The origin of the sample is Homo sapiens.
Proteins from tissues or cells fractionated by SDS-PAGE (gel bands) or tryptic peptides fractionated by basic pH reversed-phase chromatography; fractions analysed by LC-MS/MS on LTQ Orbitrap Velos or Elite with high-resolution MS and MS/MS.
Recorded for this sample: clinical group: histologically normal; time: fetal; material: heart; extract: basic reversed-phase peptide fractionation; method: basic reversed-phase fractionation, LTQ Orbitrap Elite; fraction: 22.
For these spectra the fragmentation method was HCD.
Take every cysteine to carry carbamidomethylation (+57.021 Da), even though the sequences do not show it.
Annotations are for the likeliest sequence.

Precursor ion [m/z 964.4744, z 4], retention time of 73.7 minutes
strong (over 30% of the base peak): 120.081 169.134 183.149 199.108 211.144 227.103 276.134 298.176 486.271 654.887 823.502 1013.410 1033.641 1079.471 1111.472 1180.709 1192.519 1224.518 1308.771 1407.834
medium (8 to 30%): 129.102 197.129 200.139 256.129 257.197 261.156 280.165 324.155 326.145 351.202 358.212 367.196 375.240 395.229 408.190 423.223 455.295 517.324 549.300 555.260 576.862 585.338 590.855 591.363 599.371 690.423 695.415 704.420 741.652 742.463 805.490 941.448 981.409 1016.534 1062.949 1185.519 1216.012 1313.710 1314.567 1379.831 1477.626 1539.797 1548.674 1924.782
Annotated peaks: 261.16 [y2 +NK] | 408.19 [y3 +M(+15.99)] | 555.26 [y4 +F] | 941.45 [y7 +RET] | 1185.52 [y9 +ED] | 1314.57 [y10 +E] | 1477.63 [y11 +Y] | 1548.67 [y12 +A] | 1924.78 [y15 +SCE] | 1013.41 [y16 2+ +T] | 1062.95 [y17 2+ +V] | 1111.47 [y18 2+ +P] | 1224.52 [y20 2+ +PE] | 257.20 [b2 +KK] | 129.10 [b2 2+] | 455.30 [b4 +PT] | 823.50 [b8] | 1033.64 [b10 +PL] | 517.32 [b10 2+] | 1180.71 [b11 +F] | 590.86 [b11 2+] | 1308.77 [b12 +Q] | 654.89 [b12 2+] | 1407.83 [b13 +V] | 704.42 [b13 2+] | 981.41 [y16-CH4SO 2+] | 1079.47 [y18-CH4SO 2+] | 1192.52 [y20-CH4SO 2+] | 1216.01 [y20-NH3 2+] | 805.49 [b8-H2O] | 695.42 [b13-H2O 2+] | 169.13 [int. VP-CO] | 183.15 [int. IP-CO] | 197.13 [int. VP] | 199.11 [int. PT] | 211.14 [int. IP] | 227.10 [int. PE] | 256.13 [int. PAS] | 276.13 [int. FQ] | 280.17 [int. SIP-H2O] | 298.18 [int. SIP] | 324.16 [int. PEP] | 358.21 [int. PLF] | 367.20 [int. PTPA] | 423.22 [int. VPEP] | 486.27 [int. PLFQ] | 585.34 [int. PLFQV] | 120.08 [immonium F]
Putative IDs:
- KKPTPASIPLFQVPEPVTSCEAYEEDRETFM(+15.99)NK [secure, 99%]
PTMs: oxidation on M31 | Formula: C170H264N42O56S2 | Monoisotopic mass: 3853.8543 Da | Share of listed intensity explained: 86% | Cleavages seen: 19 of 32 | Neutral mass: 3853.868 Da